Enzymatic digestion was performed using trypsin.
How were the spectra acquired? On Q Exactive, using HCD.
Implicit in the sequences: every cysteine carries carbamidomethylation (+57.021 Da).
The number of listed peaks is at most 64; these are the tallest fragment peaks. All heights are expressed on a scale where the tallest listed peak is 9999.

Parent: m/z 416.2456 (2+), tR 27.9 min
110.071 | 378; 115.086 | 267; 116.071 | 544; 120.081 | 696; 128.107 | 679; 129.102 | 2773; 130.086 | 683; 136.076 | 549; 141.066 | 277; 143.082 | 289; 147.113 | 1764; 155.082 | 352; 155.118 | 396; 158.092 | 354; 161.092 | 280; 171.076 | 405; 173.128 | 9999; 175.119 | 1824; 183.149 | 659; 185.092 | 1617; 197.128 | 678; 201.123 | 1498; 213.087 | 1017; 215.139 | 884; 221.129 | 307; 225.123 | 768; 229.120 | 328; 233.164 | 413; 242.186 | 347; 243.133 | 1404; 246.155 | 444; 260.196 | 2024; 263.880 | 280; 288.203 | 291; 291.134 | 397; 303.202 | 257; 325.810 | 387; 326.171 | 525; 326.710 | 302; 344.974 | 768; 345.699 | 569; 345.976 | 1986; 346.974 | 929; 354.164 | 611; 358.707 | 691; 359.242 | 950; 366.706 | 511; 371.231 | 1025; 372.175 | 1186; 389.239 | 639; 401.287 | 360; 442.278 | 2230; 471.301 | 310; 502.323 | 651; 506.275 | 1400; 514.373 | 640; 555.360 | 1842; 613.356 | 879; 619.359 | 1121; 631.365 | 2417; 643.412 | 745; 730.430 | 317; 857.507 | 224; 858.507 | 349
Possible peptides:
- TVEIELK (99%)
PTMs: none; Molecular formula: C37H66N8O13; Precursor error: +2.1 ppm; Intensity explained: 44%; Backbone bonds with an ion: 6 of 6; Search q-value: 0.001; Precursor neutral mass: 830.477 Da; Order not fixed by the main ion series: none
Ion assignments: 129.10 is y1-H2O, 130.09 is y1-NH3, 147.11 is y1, 173.13 is a2, 201.12 is b2, 242.19 is y2-H2O, 260.20 is y2, 354.16 is internal EIE-H2O, 371.23 is y3-H2O, 372.18 is internal EIE, 389.24 is y3, 502.32 is y4, 613.36 is y5-H2O, 631.37 is y5, 730.43 is y6